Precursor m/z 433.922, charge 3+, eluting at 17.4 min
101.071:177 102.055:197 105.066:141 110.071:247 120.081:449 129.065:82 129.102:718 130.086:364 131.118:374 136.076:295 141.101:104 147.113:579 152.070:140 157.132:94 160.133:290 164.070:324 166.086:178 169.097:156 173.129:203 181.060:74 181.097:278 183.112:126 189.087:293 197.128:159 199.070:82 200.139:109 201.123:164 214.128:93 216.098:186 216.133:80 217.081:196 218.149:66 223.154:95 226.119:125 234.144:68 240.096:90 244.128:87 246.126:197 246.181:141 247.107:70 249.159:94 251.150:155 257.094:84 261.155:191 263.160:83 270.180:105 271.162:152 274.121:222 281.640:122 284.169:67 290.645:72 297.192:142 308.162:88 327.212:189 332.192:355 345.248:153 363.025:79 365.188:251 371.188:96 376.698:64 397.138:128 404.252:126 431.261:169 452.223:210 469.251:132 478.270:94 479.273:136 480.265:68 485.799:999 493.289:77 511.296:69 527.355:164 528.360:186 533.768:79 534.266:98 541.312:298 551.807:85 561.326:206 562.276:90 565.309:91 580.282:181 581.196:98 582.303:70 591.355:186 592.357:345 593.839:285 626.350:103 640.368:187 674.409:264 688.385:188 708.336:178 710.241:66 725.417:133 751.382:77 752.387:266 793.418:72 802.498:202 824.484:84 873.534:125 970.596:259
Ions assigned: 485.799 is y9++; 129.102 is y1-H2O; 147.113 is y1; 130.086 is y1-NH3; 541.312 is y10-H2O++; 593.839 is y11++; 674.409 is y6; 970.596 is y9; 561.326 is y5; 173.129 is y3++; 802.498 is y7; 102.055 is Imm-E; 201.123 is b2; 345.248 is y3; 297.192 is internal PAK; 246.181 is y2; 469.251 is b9-H2O++; 183.112 is b2-H2O; 873.534 is y8; 626.350 is b6
Proposed peptides:
- LSEPAKITDVVK (0.99)
PTMs: none
Formula: C58H102N14O19
Theoretical neutral mass: 1298.7446 Da
Share of listed intensity explained: 32%
Bonds covered: 10 of 11
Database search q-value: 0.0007
Protein: Kallikrein-2 (KLK2, P20151)
Residues: 126-137
Species: Homo sapiens
Observed mass: 1298.744 Da
Residues whose order the peaks leave open: T8-D9

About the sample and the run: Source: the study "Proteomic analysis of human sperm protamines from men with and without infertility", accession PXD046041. Origin (species): Homo sapiens. Recorded for this sample: material: sperm; extract: acid-extracted protamines, gel bands of protamine 1 and 2. Protease for the digest: trypsin. Data acquired on Orbitrap Fusion Lumos.